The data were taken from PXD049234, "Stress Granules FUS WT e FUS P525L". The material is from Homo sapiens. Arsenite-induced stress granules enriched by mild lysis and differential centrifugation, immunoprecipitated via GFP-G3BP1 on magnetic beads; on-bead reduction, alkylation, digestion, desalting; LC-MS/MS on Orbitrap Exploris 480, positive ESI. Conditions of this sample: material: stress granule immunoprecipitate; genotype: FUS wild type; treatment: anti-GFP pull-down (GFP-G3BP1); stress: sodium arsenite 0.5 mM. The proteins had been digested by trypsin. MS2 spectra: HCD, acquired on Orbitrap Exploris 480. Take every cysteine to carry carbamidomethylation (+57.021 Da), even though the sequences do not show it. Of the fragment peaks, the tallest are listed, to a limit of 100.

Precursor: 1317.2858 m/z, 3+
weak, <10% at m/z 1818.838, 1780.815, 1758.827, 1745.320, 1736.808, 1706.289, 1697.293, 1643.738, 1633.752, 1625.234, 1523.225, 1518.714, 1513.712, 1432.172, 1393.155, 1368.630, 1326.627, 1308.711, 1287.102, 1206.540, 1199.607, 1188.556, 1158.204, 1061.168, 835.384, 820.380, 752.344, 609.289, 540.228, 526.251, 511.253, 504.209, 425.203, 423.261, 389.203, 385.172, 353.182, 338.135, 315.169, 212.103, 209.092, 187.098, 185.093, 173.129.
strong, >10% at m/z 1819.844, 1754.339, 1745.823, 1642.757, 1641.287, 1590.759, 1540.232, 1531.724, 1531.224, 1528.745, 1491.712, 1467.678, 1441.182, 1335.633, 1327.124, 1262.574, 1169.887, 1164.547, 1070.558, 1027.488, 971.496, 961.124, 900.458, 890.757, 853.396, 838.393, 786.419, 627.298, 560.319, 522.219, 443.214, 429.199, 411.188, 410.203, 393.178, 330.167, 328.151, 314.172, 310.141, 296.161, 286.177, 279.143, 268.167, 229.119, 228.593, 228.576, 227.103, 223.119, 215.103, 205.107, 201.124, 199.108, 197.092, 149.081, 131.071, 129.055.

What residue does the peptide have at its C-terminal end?
Lysine (K).

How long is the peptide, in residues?
It contains 35 residues.

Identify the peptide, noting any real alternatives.
1) (+42.01)-ATVEPETTPTPNPPTTEEEKTESNQEVANPEHYIK | 99%

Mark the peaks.
y3 423.261, y4 560.319, y6 786.419, y7 900.458, y8 971.496, y9 1070.558, y10 1199.607, y13 1528.745, y15 1758.827, y22++ 1287.102, y23++ 1335.633, y25++ 1441.182, y26++ 1491.712, y27++ 1540.232, y28++ 1590.759, y29++ 1641.287, y31++ 1754.339, y32++ 1818.838, b2 215.103, b3 314.172, b4 443.214, y14-H2O++ 820.380, y23-H2O++ 1326.627, y23-NH3++ 1327.124, y25-H2O++ 1432.172, y27-H2O++ 1531.224, y27-NH3++ 1531.724, y30-NH3++ 1697.293, y31-H2O++ 1745.320, y31-NH3++ 1745.823, b2-H2O 197.092, b3-H2O 296.161, b4-H2O 425.203, b7-H2O 752.344, b8-H2O 853.396, a3 286.177, int(TV-CO) 173.129, int(TP) 199.108, int(TV) 201.124, int(EP-H2O) 209.092, int(PN) 212.103, int(EP) 227.103, int(VE) 229.119, int(PET-H2O) 310.141, int(PET) 328.151, int(TVE) 330.167, int(PTPN) 410.203, int(PETT) 429.199, int(PETTP) 526.251, int(PETTPT) 627.298